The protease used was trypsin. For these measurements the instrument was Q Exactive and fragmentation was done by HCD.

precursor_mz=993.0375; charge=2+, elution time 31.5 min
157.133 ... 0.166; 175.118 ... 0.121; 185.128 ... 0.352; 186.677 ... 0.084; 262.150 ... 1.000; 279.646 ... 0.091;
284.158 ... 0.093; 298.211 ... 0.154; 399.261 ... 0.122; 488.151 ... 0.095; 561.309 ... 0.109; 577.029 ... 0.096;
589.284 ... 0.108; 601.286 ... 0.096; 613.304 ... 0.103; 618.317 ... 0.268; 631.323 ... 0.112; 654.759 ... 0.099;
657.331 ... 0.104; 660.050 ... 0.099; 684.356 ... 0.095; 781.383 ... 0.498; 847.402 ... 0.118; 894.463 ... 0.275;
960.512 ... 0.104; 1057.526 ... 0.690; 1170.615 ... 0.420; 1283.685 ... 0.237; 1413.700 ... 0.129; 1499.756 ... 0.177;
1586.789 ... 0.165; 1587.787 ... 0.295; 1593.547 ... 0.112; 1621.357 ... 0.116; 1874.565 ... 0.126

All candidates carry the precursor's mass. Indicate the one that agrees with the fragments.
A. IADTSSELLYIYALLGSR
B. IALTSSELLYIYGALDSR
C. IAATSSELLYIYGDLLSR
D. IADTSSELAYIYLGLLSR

Answer: B
Count the b and y ions that match: 3 for A, 13 for B, 3 for C and 3 for D.

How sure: very strong, 99%
Peaks accounted for: {"175.118": "y1+", "262.150": "y2+", "618.317": "y6+", "781.383": "y7+", "894.463": "y8+", "1057.526": "y9+", "1170.615": "y10+", "1283.685": "y11+", "1499.756": "y13+", "1586.789": "y14+", "185.128": "b2+", "298.211": "b3+", "399.261": "b4+", "601.286": "y6-NH3+", "684.356": "b7-H2O+", "157.133": "a2+", "1587.787": "y14+ isotope"}